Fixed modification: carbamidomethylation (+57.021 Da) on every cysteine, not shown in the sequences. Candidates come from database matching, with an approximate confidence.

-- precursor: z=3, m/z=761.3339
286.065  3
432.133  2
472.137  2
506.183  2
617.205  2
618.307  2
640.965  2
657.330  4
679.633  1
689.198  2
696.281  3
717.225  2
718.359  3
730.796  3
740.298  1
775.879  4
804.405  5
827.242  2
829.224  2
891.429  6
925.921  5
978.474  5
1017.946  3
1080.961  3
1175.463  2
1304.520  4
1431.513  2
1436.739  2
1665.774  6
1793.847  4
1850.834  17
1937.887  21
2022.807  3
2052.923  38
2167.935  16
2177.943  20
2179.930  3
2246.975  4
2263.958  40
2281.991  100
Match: NDDSGQDDSLKESSFNNPANK
Chance of being right: 99%
Modifications: none; Formula: C91H140N28O41; Mass error: +3.0 ppm; Bond coverage: 14 of 20; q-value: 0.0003; Neutral mass: 2280.980 Da; Specificity: one end was not made by the enzyme
Explained peaks:
m/z 657.33: y6+
m/z 804.41: y7+
m/z 891.43: y8+
m/z 978.47: y9+
m/z 618.31: y11++
m/z 718.36: y13++
m/z 775.88: y14++
m/z 1665.77: y15+
m/z 1793.85: y16+
m/z 1850.83: y17+
m/z 925.92: y17++
m/z 1937.89: y18+
m/z 2052.92: y19+
m/z 2167.94: y20+
m/z 432.13: b4+
m/z 617.21: b6+
m/z 1175.46: b11+
m/z 1304.52: b12+
m/z 696.28: b13++
m/z 1017.95: y19-H2O++
m/z 472.14: b5-NH3+
m/z 730.80: b14-H2O++
m/z 2281.99: parent+

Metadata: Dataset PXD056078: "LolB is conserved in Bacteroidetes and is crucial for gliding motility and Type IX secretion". Organism of origin: Flavobacterium johnsoniae. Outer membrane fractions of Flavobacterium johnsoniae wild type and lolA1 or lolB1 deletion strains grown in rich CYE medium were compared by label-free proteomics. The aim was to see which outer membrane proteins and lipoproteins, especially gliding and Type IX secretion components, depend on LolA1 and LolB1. Proteolytic enzyme: trypsin. Tandem mass spectra were obtained on timsTOF Pro.